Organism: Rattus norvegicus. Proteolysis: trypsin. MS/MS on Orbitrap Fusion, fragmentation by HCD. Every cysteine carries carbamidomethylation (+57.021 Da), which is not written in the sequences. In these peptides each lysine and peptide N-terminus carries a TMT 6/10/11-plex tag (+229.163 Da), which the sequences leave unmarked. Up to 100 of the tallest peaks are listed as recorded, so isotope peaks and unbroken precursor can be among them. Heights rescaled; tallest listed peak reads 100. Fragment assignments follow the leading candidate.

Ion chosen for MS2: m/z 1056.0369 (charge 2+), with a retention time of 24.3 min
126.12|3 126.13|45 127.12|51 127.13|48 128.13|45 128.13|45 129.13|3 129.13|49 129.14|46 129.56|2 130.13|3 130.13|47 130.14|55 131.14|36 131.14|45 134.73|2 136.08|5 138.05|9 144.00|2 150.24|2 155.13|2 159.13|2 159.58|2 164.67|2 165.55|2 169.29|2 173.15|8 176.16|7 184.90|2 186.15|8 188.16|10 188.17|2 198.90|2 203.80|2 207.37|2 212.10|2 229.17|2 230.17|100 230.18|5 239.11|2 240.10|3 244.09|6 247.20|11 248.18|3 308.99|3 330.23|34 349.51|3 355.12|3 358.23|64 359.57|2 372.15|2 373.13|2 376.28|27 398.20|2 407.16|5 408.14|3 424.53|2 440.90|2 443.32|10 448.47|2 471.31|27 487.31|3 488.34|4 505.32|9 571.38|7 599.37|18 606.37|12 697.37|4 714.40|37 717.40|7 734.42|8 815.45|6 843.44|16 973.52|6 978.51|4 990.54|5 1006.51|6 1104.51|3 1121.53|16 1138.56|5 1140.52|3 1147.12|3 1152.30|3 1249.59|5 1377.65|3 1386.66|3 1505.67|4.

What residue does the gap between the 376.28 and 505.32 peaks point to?
The observed gap, 129.04, agrees with the residue mass of glutamate (E), 129.04.

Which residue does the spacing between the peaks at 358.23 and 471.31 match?
The gap is 113.08, which matches leucine or isoleucine (L/I), residue mass 113.08.

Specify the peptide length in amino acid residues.
13 amino acid residues.

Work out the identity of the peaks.
126.12,reporter
126.13,reporter
127.12,reporter
127.13,reporter
128.13,reporter
128.13,reporter
129.13,reporter
129.13,reporter
129.14,reporter
130.13,reporter
130.13,reporter
130.14,reporter
131.14,reporter
131.14,reporter
136.08,immonium Y
230.17,cleaved tag
244.09,internal-QD
330.23,a1
355.12,internal-QDE-H2O
358.23,b1
372.15,internal-DQQ
373.13,internal-QDE
376.28,y1
407.16,internal-YDQ
408.14,internal-DEY
443.32,a2
471.31,b2
487.31,y2-H2O
505.32,y2
571.38,a3
599.37,b3
606.37,y3
697.37,b4-NH3
714.40,b4
717.40,y4-NH3
734.42,y4
815.45,a5
843.44,b5
973.52,y6-NH3
978.51,a6
990.54,y6
1006.51,b6
1104.51,b7-NH3
1121.53,b7
1249.59,b8
1377.65,b9

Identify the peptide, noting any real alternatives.
#1 QLQDEYDQQQTEK, 99%

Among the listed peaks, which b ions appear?
b1, b2, b3, b4, b5, b6, b7, b8 and b9.

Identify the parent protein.
Rabenosyn, RAB effector (Rbsn, D3ZL11), residues 490 to 502.

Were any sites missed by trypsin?
No site was missed.